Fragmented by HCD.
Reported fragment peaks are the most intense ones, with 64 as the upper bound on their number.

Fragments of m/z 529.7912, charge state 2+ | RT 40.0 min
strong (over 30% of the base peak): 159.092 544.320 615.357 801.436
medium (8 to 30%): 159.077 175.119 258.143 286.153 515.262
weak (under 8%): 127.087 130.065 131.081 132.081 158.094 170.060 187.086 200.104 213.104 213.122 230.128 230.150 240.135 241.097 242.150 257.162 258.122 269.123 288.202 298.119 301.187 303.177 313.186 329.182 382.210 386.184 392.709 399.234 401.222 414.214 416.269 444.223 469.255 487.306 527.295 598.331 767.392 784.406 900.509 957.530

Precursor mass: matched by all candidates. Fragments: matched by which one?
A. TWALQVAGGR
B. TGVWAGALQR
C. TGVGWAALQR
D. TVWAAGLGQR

Candidate B: TGVWAGALQR. How many b and y ions match? 2 for A, 12 for B, 10 for C and 3 for D.

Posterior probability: 99%
Peaks accounted for: y7 (801.436), y6 (615.357), y5 (544.320), imm W (159.092), b2 (159.077), y1 (175.119), y2-NH3 (286.153), b3 (258.143), b5 (515.262), y7-NH3^2 (392.709), b4 (444.223), y7-NH3 (784.406), a2 (131.081), WA-CO internal (230.128), WA internal (258.122), y2 (303.177), y5-NH3 (527.295), y9 (957.530), LQ internal (242.150), y8 (900.509), y3-NH3 (399.234), y1-NH3 (158.094), y6-NH3 (598.331), a3 (230.150), y7^2 (401.222), b3-H2O (240.135), WAGA internal (386.184), ALQ internal (313.186), GVWA internal (414.214), AGA internal (200.104)